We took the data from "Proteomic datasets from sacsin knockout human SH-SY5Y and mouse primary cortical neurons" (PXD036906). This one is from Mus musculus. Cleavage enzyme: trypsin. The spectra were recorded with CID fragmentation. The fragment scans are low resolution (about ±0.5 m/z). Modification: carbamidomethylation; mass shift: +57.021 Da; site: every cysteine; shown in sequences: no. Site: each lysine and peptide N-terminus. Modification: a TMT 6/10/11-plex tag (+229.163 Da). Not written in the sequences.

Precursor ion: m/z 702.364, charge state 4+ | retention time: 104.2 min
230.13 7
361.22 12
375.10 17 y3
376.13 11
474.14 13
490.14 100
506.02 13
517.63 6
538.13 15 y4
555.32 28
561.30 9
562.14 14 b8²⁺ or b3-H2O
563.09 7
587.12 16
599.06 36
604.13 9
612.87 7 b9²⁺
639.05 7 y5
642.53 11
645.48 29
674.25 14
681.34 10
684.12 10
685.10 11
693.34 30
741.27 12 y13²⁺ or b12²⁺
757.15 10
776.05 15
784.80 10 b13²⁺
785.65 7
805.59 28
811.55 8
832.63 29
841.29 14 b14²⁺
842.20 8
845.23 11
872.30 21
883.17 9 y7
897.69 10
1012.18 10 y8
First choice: HNVDDSLLTTVGSLLEDETYTVR
Chance of being right: 0.99
Formula: C118[13C]4H197N30[15N]O44; Theoretical neutral mass: 2805.4235 Da; From protein: Receptor-type tyrosine-protein phosphatase S (Ptprs, B0V2N1); Species: Mus musculus; Observed mass: 2805.427 Da; Order not fixed by the main ion series: H1-T9, T10-S13, D17-E18, T21-R23